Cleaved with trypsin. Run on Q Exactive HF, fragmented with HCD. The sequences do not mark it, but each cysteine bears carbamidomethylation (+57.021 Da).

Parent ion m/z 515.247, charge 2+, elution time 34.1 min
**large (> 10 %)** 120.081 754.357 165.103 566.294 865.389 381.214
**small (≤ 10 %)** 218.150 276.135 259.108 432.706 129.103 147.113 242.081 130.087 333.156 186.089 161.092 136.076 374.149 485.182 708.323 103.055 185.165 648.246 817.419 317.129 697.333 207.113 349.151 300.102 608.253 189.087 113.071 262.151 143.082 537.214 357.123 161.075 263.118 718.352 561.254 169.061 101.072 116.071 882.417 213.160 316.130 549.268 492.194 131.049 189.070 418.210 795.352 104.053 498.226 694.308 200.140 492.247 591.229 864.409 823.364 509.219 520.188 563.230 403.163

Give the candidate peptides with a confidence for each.
FQGMGQYAK
Estimated probability: 0.99

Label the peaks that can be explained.
147.113 y1
218.150 y2
381.214 y3
566.294 y5
697.333 y6
754.357 y7
882.417 y8
276.135 b2
333.156 b3
129.103 y1-H2O
130.087 y1-NH3
200.140 y2-H2O
492.247 y4-NH3
549.268 y5-NH3
865.389 y8-NH3
259.108 b2-NH3
316.130 b3-NH3
161.075 internal GM-CO
186.089 internal QG
189.070 internal GM
317.129 internal QGM
349.151 internal GQY
374.149 internal QGMG
101.072 imm Q
104.053 imm M
120.081 imm F
136.076 imm Y

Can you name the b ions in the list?
b2 and b3.

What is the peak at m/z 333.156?
The signal at m/z 333.156 corresponds to b3, namely the first 3 residues (FQG), charge 1+.

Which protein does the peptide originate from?
AT5g37360/MNJ8_150 (MNJ8.18, Q93Z11, Arabidopsis thaliana), residues 173 to 181.

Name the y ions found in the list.
y1, y2, y3, y5, y6, y7 and y8.